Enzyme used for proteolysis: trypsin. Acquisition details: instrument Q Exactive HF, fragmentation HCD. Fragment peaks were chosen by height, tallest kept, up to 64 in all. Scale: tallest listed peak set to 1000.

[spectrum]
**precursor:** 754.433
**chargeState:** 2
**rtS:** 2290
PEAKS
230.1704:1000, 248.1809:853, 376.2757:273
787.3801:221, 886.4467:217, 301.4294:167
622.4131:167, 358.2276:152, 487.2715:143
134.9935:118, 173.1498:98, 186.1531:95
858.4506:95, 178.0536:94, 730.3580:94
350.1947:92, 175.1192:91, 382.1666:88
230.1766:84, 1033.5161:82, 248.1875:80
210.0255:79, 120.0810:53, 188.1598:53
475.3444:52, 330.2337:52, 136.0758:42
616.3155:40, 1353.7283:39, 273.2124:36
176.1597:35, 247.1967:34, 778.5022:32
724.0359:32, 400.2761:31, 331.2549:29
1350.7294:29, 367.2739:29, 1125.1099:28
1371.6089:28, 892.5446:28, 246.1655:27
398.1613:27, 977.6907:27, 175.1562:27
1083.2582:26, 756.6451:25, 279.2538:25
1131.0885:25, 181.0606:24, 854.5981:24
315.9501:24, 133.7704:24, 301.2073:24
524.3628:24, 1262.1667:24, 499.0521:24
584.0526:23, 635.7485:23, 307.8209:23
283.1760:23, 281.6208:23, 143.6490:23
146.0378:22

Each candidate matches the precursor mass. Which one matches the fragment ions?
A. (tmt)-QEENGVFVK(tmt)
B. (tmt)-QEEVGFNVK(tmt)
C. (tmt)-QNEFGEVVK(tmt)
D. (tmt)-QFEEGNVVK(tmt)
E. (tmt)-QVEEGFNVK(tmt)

A, sequence (tmt)-QEENGVFVK(tmt). In terms of matched b and y ions, the counts are 12 for A, 7 for B, 4 for C, 4 for D and 4 for E.

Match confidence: 99%
Fragment matches: 120.08 (F immonium) | 230.17 (intact tag) | 330.23 (a1) | 358.23 (b1) | 376.28 (y1) | 475.34 (y2) | 487.27 (b2) | 616.32 (b3) | 622.41 (y3) | 730.36 (b4) | 778.50 (y5) | 787.38 (b5) | 858.45 (a6) | 886.45 (b6) | 892.54 (y6) | 1033.52 (b7)